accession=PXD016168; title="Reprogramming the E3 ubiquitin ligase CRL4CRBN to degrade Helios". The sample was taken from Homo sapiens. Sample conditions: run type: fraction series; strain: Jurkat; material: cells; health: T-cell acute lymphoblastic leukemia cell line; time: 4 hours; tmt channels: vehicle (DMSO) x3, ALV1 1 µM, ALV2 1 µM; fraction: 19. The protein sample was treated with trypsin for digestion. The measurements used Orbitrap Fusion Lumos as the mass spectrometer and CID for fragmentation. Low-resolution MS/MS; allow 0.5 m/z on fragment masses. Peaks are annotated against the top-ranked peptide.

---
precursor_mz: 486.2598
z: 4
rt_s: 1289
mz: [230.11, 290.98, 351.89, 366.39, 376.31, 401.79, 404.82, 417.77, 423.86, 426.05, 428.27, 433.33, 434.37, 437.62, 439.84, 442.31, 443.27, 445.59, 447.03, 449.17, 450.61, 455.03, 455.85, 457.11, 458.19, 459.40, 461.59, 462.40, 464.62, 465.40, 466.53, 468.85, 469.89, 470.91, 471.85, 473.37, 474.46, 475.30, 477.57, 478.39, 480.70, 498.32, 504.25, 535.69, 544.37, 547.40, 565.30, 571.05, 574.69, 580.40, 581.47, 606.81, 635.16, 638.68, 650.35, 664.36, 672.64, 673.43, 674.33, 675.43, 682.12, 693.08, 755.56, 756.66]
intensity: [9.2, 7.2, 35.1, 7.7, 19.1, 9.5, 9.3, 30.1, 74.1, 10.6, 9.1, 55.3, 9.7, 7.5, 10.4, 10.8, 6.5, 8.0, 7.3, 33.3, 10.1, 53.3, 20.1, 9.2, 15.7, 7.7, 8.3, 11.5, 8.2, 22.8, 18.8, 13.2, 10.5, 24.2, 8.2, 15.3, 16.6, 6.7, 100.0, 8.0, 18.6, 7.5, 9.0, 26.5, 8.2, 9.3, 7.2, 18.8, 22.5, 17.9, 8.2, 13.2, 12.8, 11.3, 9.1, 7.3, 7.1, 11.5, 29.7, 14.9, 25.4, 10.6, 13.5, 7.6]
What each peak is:
  376.31 y1
  433.33 y2
  580.40 y3
  571.05 y8++
  635.16 y10++
  423.86 y10+++
  674.33 b4
  682.12 b11++
  455.03 b11+++
  755.56 b12++
  650.35 y4-NH3
  565.30 b9-H2O++
  434.37 y2 13C
  581.47 y3 13C
  675.43 b4 13C
Leading candidate: (tmt)-EVTN(deam)GAAHHQSFGK(tmt), 90%
Modifications: a TMT 6/10/11-plex tag on the N-terminus, deamidation on N4 and a TMT 6/10/11-plex tag on K14
Formula: C79[13C]8H134N22[15N]2O26
Calculated monoisotopic mass: 1941.0110 Da
Error: -0.5 ppm
Explained intensity: 34%
Cleavages seen: 5 of 13
Protein match: tRNA-specific adenosine deaminase 1 (ADAT1, Q9BUB4)
Location: 207-220
Neutral mass: 1941.010 Da